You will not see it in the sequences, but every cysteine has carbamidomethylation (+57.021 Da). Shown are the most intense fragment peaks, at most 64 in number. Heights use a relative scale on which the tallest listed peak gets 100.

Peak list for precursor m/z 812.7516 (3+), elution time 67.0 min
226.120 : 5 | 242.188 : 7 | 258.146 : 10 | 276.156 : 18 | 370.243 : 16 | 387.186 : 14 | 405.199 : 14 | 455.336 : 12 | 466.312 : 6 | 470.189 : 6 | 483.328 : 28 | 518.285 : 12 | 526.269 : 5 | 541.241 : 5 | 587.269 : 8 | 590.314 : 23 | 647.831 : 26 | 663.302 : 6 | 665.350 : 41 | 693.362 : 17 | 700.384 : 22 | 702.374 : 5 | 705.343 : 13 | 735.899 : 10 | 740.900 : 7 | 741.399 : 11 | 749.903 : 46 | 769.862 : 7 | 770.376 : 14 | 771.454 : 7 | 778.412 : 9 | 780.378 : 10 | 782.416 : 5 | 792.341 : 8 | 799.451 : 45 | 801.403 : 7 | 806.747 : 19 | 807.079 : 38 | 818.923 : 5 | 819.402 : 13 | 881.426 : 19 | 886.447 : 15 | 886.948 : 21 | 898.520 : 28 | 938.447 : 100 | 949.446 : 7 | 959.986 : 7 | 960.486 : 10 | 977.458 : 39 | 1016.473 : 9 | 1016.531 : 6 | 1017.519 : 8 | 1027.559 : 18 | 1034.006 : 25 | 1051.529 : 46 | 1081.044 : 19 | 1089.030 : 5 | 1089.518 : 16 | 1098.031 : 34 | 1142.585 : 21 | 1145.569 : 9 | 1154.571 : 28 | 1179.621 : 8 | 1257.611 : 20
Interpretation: KLQIGCVVEDDKIGTDFLEEK
Estimated confidence: confident, 99%
Competing matches: none found
Chemical formula: C106H174N26O37S | Monoisotopic mass: 2435.2254 Da | Mass error: +3.1 ppm | Share of listed intensity explained: 90% | Cleavages seen: 19 of 20 | Order not shown by the fragments: G5-C6
Marked peaks:
226.120 : 5 (unassigned) | 242.188 : 7 (b2) | 258.146 : 10 (y2-H2O) | 276.156 : 18 (y2) | 370.243 : 16 (b3) | 387.186 : 14 (y3-H2O) | 405.199 : 14 (y3) | 455.336 : 12 (a4) | 466.312 : 6 (unassigned) | 470.189 : 6 (unassigned) | 483.328 : 28 (b4) | 518.285 : 12 (y4) | 526.269 : 5 (y9++) | 541.241 : 5 (unassigned) | 587.269 : 8 (unassigned) | 590.314 : 23 (y10++) | 647.831 : 26 (y11++) | 663.302 : 6 (unassigned) | 665.350 : 41 (y5) | 693.362 : 17 (b12++) | 700.384 : 22 (b6) | 702.374 : 5 (unassigned) | 705.343 : 13 (y12++) | 735.899 : 10 (unassigned) | 740.900 : 7 (b13-H2O++) | 741.399 : 11 (b13-NH3++) | 749.903 : 46 (b13++) | 769.862 : 7 (y13++) | 770.376 : 14 (unassigned) | 771.454 : 7 (a7) | 778.412 : 9 (b14++) | 780.378 : 10 (y6) | 782.416 : 5 (b7-NH3) | 792.341 : 8 (unassigned) | 799.451 : 45 (b7) | 801.403 : 7 (unassigned) | 806.747 : 19 (p-H2O+++) | 807.079 : 38 (p-NH3+++) | 818.923 : 5 (unassigned) | 819.402 : 13 (y14++) | 881.426 : 19 (y7) | 886.447 : 15 (b16++) | 886.948 : 21 (b16++ isotope) | 898.520 : 28 (b8) | 938.447 : 100 (y8) | 949.446 : 7 (unassigned) | 959.986 : 7 (b17++) | 960.486 : 10 (b17++ isotope) | 977.458 : 39 (y17++) | 1016.473 : 9 (unassigned) | 1016.531 : 6 (b18++) | 1017.519 : 8 (unassigned) | 1027.559 : 18 (b9) | 1034.006 : 25 (y18++) | 1051.529 : 46 (y9) | 1081.044 : 19 (b19++) | 1089.030 : 5 (y19-H2O++) | 1089.518 : 16 (y19-NH3++) | 1098.031 : 34 (y19++) | 1142.585 : 21 (b10) | 1145.569 : 9 (b20++) | 1154.571 : 28 (y20++) | 1179.621 : 8 (y10) | 1257.611 : 20 (b11)

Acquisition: Sample origin: Adineta vaga. Experimental condition: material: whole animal soluble protein extract. The protein sample was treated with trypsin for digestion. Recorded on timsTOF Pro.